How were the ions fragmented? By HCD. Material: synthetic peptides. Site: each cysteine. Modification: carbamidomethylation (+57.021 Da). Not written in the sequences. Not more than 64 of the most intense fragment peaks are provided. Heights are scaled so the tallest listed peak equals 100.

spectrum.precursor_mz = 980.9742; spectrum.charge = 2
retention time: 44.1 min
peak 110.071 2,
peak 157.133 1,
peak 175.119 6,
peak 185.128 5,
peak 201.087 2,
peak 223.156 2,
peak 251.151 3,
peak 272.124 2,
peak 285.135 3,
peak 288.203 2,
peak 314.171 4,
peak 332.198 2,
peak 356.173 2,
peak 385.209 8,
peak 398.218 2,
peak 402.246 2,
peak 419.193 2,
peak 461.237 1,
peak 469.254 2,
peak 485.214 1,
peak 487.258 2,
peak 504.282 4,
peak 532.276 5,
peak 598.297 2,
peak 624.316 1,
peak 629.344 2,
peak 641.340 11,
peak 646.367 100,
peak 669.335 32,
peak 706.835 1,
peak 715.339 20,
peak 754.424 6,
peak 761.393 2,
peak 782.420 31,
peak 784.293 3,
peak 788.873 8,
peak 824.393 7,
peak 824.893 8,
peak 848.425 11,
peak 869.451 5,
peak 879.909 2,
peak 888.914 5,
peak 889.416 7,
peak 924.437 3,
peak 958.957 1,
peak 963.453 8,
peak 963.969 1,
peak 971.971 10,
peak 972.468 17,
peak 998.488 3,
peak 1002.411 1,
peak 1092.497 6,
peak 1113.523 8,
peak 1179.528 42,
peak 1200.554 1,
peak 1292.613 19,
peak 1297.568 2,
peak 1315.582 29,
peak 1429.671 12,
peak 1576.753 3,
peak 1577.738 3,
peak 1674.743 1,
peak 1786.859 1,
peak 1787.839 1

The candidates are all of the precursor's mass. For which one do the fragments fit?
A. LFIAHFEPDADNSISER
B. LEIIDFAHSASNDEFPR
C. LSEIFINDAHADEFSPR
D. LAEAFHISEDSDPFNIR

D, sequence LAEAFHISEDSDPFNIR. Matched b and y ions stand at 4 for A, 3 for B, 3 for C and 28 for D.

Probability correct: 99%
Ions assigned:
ion	m/z
imm H	110.071
a2	157.133
y1	175.119
b2	185.128
internal AE	201.087
internal HI-CO	223.156
internal HI	251.151
internal AEA	272.124
internal FH	285.135
y2	288.203
b3	314.171
internal AFH	356.173
b4	385.209
internal FHI	398.218
y3	402.246
internal AEAF	419.193
internal AFHI	469.254
internal EAFH	485.214
a5	504.282
b5	532.276
y5-NH3	629.344
a6	641.340
y5	646.367
b6	669.335
y12^2	715.339
a7	754.424
y6	761.393
b7	782.420
y13^2	788.873
y14^2	824.393
y14^2 M+1	824.893
y7	848.425
b8	869.451
y15-H2O^2	879.909
y15^2	888.914
y15^2 M+1	889.416
y16^2	924.437
y8	963.453
parent-H2O^2	971.971
parent-NH3^2	972.468
b9	998.488
y9	1092.497
b10	1113.523
y10	1179.528
b11	1200.554
y11	1292.613
b12-H2O	1297.568
b12	1315.582
y12	1429.671
y13	1576.753